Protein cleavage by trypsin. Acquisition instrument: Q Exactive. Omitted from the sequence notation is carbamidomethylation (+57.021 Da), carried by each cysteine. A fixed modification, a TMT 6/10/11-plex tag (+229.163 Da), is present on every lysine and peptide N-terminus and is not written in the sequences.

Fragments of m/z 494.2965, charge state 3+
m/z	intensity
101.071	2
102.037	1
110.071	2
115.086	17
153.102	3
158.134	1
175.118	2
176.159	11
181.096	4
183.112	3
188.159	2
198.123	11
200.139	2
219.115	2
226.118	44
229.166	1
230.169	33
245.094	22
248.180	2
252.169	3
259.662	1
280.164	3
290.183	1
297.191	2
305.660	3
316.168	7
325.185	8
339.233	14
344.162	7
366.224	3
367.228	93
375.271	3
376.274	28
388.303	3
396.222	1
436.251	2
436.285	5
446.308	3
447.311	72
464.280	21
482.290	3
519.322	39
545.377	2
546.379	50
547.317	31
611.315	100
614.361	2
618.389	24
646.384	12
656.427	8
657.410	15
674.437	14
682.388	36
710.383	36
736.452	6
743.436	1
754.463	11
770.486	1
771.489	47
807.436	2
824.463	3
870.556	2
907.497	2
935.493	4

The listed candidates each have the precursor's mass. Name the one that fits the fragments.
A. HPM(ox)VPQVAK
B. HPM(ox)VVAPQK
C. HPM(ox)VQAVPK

Option A, HPM(ox)VPQVAK.

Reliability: secure, 99%
Peak annotations: {"y1 +K": 376.274, "y2 +A": 447.311, "y3 +V": 546.379, "y4 +Q": 674.437, "y5 +P": 771.489, "y6 +V": 870.556, "b1 +H": 367.228, "b2 +P": 464.280, "b3 +M(ox)": 611.315, "b4 +V": 710.383, "b5 +P": 807.436, "b6 +Q": 935.493, "y4-H2O": 656.427, "y4-NH3": 657.410, "y5-NH3": 754.463, "b3-CH4SO": 547.317, "b4-CH4SO": 646.384, "b5-CH4SO": 743.436, "a1": 339.233, "a2": 436.285, "a4": 682.388, "a6": 907.497, "int(PQ-CO)": 198.123, "int(PQ)": 226.118, "int(PM(ox))": 245.094, "int(VPQ)": 325.185, "int(PM(ox)V)": 344.162, "int(PQVA)": 396.222, "imm(Q)": 101.071, "imm(H)": 110.071, "cleaved tag": 230.169}